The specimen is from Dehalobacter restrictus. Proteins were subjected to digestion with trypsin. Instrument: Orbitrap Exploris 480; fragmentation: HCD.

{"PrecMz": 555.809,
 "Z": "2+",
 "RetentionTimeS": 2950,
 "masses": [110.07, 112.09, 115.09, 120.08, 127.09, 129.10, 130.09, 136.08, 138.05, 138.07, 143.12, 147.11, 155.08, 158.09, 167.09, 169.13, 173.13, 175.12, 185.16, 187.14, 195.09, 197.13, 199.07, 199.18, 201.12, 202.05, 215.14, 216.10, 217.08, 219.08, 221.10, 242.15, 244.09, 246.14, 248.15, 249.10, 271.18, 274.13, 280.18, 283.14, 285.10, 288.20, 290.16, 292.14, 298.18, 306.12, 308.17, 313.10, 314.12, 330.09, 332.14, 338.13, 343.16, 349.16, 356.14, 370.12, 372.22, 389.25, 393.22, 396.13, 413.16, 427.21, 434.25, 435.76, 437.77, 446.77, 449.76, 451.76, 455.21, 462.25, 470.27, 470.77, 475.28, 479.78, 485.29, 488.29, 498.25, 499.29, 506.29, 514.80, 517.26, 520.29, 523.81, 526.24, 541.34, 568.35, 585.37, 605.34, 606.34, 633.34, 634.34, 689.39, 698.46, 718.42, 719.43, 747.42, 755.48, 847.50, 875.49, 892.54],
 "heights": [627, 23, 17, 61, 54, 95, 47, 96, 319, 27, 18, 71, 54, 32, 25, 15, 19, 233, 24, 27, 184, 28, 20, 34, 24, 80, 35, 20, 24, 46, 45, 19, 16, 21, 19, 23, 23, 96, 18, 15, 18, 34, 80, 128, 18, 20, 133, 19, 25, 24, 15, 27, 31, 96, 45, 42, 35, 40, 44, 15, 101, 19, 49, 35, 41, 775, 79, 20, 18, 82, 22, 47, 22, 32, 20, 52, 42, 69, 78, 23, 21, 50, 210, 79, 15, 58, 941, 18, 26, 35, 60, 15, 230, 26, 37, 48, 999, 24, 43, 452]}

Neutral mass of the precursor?
1109.603 Da. Working: subtract the proton mass 1.00728 from the m/z, then multiply by 2.

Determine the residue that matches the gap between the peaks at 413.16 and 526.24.
Taking the difference yields 113.08, in agreement with leucine or isoleucine (L/I), residue mass 113.08.

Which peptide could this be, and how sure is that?
AM[Oxidation]HGLPVTIR
P(correct): 0.99
Also possible: none

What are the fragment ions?
110.07 Imm-H
112.09 Imm-R-NH3
155.08 b(2)-CH4SO
158.09 y(1)-NH3
167.09 internal HG-CO
169.13 internal PV-CO
173.13 internal VT-CO
175.12 y(1)
187.14 internal TI-CO
195.09 internal HG
197.13 internal PV
201.12 internal VT
215.14 internal TI
219.08 b(2)
271.18 y(2)-NH3
285.10 internal M[Oxidation]H
288.20 y(2)
292.14 b(3)-CH4SO
298.18 internal PVT
308.17 internal HGL
338.13 b(3)-H2O
349.16 b(4)-CH4SO
356.14 b(3)
372.22 y(3)-NH3
389.25 y(3)
413.16 b(4)
437.77 y(8)-H2O(2+)
446.77 y(8)(2+)
455.21 internal M[Oxidation]HGL
462.25 b(5)-CH4SO
498.25 a(5)
520.29 y(9)(2+)
523.81 p-CH4SO(2+)
526.24 b(5)
568.35 y(5)-NH3
585.37 y(5)
698.46 y(6)
755.48 y(7)
892.54 y(8)

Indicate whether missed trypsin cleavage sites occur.
No.

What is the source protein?
Pyruvate, phosphate dikinase (GQ588_03370, A0A857DGC1), residues 607 to 616.

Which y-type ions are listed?
y1, y2, y3, y5, y6, y7, y8 and y9.